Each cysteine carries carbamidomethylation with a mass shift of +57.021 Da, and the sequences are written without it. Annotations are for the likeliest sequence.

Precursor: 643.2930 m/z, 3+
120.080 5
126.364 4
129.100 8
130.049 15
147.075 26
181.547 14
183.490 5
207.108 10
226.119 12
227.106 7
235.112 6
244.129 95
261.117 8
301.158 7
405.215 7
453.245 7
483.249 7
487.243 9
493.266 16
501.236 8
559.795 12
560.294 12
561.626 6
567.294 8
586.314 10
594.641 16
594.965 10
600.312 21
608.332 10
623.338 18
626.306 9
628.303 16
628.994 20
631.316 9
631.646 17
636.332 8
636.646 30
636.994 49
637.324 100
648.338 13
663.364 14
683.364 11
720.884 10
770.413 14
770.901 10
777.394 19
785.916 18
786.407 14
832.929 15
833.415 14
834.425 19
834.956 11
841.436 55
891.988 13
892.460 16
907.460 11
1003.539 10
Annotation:
- y1-NH3, 130.049
- y1, 147.075
- b4++, 226.119
- y2-NH3, 227.106
- y2, 244.129
- y4, 487.243
- y6, 631.316
- b8, 892.460
Proposed peptide: EALHELAQEM(+15.99)EGSDKPQ (90%)
Mods: oxidation on M10
Elemental formula: C79H126N22O32S
Monoisotopic mass: 1926.8629 Da
Protein match: Endothelin-converting enzyme-like 1 (ECEL1, O95672)
Residues: 419-435
Species: Homo sapiens
Neutral mass: 1926.857 Da

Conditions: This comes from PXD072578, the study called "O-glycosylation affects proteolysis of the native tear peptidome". Derived from Homo sapiens. Sample details: material: tear fluid; extract: endogenous peptides (10 kDa filtrate). There was no protease digestion in this experiment. Instrument used: Orbitrap Eclipse. Fragmentation used: HCD.